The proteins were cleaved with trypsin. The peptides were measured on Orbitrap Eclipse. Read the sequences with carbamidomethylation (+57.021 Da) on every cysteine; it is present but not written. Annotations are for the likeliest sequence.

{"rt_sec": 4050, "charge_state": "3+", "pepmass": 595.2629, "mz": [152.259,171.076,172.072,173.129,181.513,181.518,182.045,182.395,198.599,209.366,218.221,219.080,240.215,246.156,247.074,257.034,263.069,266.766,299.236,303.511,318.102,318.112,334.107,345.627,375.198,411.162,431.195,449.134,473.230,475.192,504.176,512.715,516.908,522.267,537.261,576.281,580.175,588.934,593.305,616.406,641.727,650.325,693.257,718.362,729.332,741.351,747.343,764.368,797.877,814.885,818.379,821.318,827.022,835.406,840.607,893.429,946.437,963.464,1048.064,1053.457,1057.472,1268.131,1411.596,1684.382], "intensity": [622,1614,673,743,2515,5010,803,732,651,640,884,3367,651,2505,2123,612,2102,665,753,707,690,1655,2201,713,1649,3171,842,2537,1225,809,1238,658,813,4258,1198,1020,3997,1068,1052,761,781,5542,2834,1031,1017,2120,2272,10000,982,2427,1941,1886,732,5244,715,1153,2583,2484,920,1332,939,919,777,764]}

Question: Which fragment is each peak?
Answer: int(NG) 172.072, int(M[Oxidation]A) 219.080, y2 246.156, int(DM) 247.074, b2 263.069, int(ADM) 318.112, b3 334.107, y3 375.198, int(ADMI) 431.195, b4 449.134, y9-18^2 473.230, y4 522.267, y10-18^2 537.261, y5-17 576.281, b5 580.175, y5 593.305, y6 650.325, b6 693.257, y7-17 747.343, y7 764.368, y8-17 818.379, b7 821.318, y8 835.406, y9-17 946.437, y9 963.464

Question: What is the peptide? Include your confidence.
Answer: DM[Oxidation]ADMIQQANGAFEAR (0.95)

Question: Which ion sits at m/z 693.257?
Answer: m/z 693.257 is b6: the first 6 residues (DMADMI), charge 1+.

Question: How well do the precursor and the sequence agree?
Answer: Taking 595.2628 as the calculated m/z, the error equals +0.2 ppm.

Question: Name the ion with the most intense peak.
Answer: The ion observed at m/z 764.368 is y7. It represents the last 7 residues (NGAFEAR), charge 1+.